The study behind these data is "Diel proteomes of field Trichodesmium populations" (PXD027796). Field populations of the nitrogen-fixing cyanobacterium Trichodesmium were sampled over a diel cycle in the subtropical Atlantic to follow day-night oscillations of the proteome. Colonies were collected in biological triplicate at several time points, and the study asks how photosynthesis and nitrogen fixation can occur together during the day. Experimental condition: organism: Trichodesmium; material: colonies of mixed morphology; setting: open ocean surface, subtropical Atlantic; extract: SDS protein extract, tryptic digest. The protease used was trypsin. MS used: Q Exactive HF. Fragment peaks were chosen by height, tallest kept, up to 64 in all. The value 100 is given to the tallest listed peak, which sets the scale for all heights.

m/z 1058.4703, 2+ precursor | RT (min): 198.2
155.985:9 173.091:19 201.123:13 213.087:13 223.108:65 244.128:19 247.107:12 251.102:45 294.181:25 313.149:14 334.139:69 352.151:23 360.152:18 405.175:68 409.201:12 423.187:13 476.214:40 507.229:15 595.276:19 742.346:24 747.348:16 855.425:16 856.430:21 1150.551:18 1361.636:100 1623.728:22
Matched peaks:
294.181  y2 +FK
409.201  y3 +D
595.276  y5 +DA
742.346  y6 +F
855.425  y7 +L
1361.636  y11
251.102  b2 +SY
352.151  b3 +T
423.187  b4 +A
334.139  b3-H2O
405.175  b4-H2O
476.214  b5-H2O
223.108  a2
173.091  internal TA
213.087  internal PD
244.128  internal TAA
360.152  internal PDF
Candidate peptides:
1. SYTAAC(cam)TPDFFLFDADFK - 0.99
Molecular formula: C99H134N20O30S
Mass error: -1.7 ppm
Backbone bonds with an ion: 9 of 17
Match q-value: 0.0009
Residues the ladder does not order: S1-Y2, A5-T7, P8-F11, D14-A15, F17-K18